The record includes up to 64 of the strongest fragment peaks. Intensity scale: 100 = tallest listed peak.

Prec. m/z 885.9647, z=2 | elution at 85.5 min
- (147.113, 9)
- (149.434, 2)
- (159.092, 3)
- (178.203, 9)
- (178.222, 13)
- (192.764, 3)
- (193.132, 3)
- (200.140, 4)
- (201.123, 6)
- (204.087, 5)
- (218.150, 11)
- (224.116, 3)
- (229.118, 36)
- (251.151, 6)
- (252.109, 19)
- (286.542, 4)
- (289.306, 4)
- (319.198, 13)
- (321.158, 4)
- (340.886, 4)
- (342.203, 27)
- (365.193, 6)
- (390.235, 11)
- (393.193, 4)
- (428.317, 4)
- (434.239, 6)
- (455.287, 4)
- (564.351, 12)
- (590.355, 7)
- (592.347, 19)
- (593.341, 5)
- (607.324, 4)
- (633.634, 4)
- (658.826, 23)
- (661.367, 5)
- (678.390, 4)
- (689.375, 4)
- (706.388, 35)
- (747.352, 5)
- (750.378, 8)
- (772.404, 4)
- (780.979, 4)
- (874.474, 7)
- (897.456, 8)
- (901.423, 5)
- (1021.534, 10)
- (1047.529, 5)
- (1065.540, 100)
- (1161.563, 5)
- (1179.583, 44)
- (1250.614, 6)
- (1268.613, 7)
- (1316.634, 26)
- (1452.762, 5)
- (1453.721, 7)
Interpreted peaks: 147.11 y1+; 200.14 y2-H2O+; 201.12 a2+; 218.15 y2+; 224.12 int HN-CO; 229.12 b2+; 251.15 int LH; 252.11 int HN; 319.20 y3+; 342.20 b3+; 365.19 int LHN; 390.24 y4+; 455.29 b4+; 564.35 a5+; 590.36 y6+; 592.35 b5+; 658.83 y12++; 678.39 a6+; 706.39 b6+; 750.38 y7+; 874.47 b8+; 897.46 y8+; 1047.53 y10-H2O+; 1065.54 y10+; 1161.56 y11-H2O+; 1179.58 y11+; 1250.61 b11-H2O+; 1268.61 b11+; 1316.63 y12+
Best hit: VELLHNPAFC(+57.02)SLATAK
ID confidence: very strong
Precursor mass error: +0.8 ppm | Share of listed intensity explained: 79% | Cleavages seen: 13 of 15 | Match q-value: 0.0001

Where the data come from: Species of origin: Macaca mulatta. The sample: material: depleted plasma; health: cortical injury of primary motor cortex; time: 14 days after injury (before second infusion). Protein digestion was performed with trypsin. The mass spectrometer used was Orbitrap Fusion Lumos, with HCD as the fragmentation method.